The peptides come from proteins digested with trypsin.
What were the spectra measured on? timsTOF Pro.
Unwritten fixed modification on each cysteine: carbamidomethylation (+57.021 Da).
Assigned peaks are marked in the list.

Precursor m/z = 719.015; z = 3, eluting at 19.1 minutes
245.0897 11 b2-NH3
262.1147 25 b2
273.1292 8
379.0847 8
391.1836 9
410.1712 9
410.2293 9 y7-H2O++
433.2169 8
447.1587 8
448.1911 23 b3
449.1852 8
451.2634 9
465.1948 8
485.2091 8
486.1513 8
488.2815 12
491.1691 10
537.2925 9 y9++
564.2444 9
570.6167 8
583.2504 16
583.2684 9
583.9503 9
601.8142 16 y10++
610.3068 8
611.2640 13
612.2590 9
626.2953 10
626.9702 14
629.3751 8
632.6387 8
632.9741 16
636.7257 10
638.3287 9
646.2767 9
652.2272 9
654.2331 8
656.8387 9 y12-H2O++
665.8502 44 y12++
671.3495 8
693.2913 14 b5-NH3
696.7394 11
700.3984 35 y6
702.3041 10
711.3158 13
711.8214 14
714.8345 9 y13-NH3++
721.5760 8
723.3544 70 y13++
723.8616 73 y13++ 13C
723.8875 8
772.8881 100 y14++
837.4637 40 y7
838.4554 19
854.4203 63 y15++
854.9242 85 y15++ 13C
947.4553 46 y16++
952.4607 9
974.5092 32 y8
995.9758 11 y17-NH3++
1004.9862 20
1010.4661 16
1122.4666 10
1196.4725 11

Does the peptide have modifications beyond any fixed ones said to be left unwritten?
Yes, deamidation on N6.

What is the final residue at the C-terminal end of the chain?
Arginine, R.

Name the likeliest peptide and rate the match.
{"FNWYVN[Deamidated]GAEVHHAQTKPR": "99%"}

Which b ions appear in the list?
b2 and b3.

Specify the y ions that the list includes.
y6, y7, y8, y9, y10, y12, y13, y14, y15 and y16.